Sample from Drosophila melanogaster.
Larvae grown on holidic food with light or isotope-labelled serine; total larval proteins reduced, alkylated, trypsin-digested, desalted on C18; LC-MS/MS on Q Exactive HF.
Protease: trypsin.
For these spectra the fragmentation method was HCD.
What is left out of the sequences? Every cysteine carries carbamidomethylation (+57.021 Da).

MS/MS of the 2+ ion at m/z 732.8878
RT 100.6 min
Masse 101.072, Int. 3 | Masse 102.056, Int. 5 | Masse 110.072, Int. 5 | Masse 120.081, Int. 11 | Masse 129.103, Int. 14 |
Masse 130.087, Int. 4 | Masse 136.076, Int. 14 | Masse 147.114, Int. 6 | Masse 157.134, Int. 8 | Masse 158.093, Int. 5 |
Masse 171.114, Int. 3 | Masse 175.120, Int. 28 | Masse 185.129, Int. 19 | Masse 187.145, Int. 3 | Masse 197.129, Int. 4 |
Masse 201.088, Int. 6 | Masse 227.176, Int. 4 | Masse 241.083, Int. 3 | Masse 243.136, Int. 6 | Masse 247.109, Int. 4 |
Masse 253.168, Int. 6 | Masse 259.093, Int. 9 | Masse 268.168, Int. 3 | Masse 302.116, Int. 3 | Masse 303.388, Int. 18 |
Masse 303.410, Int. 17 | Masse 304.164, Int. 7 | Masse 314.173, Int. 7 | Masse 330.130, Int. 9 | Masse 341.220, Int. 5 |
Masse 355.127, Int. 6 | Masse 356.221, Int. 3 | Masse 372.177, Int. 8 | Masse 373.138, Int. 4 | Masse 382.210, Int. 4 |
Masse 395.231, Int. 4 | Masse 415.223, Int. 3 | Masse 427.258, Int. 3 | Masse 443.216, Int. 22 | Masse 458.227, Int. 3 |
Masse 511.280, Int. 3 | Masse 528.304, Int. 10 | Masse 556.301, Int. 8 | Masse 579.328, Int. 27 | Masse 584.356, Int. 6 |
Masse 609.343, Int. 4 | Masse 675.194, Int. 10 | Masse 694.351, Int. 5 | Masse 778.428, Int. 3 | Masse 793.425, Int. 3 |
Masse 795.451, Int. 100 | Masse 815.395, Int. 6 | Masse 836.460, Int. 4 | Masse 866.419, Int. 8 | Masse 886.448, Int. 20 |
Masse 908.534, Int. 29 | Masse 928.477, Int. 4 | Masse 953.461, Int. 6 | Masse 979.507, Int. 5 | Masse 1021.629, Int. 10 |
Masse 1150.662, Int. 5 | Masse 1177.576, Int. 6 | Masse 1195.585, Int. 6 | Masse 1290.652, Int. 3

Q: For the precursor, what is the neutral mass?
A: A neutral mass of 1463.761 Da follows from (m/z − 1.00728) × 2.

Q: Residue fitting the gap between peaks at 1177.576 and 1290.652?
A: Between the peaks lies a gap of 113.076, matching leucine or isoleucine (L/I), for which the residue mass is 113.084.

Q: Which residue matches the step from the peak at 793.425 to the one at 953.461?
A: The separation is 160.036, consistent with cysteine (C) with carbamidomethylation at residue mass 160.031.

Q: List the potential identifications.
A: LREICVDGSFLR
P(correct): 0.99
Other possibilities: none in contention

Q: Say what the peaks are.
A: y1 at 175.120, y5 at 579.328, y6 at 694.351, y7 at 793.425, y8 at 953.461, y10 at 1195.585, b7 at 886.448, b10 at 1177.576, b11 at 1290.652, y1-NH3 at 158.093, b2-NH3 at 253.168, b3-NH3 at 382.210, immonium E at 102.056, immonium F at 120.081

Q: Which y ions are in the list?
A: y1, y5, y6, y7, y8 and y10.

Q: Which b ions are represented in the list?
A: b7, b10 and b11.

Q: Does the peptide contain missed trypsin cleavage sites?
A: 1, namely after R2.